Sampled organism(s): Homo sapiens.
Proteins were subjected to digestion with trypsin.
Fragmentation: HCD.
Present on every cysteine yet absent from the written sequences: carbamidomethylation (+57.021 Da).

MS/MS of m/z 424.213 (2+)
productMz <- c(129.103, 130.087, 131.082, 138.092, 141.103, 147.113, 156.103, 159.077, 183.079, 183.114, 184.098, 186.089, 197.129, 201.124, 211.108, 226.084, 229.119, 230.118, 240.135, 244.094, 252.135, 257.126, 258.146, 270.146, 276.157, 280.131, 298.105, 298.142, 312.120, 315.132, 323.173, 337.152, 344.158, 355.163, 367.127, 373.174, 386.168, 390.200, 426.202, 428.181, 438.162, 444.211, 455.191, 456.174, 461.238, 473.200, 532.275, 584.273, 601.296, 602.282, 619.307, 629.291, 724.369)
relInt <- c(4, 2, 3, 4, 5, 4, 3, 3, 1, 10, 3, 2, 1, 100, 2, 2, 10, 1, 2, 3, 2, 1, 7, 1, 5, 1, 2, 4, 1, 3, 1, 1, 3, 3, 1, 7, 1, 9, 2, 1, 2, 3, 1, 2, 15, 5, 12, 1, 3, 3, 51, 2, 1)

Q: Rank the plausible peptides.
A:
#1 DLSAANEK, 0.99

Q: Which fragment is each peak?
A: y1-H2O (129.10) | y1-NH3 (130.09) | SA-CO internal (131.08) | y1 (147.11) | SA internal (159.08) | AN internal (186.09) | a2 (201.12) | b2-H2O (211.11) | NE-H2O internal (226.08) | b2 (229.12) | NE internal (244.09) | AAN internal (257.13) | y2-H2O (258.15) | y2 (276.16) | b3-H2O (298.14) | ANE internal (315.13) | SAAN internal (344.16) | y3-NH3 (373.17) | AANE internal (386.17) | y3 (390.20) | y4-NH3 (444.21) | y4 (461.24) | y5 (532.28) | y6-H2O (601.30) | y6-NH3 (602.28) | y6 (619.31)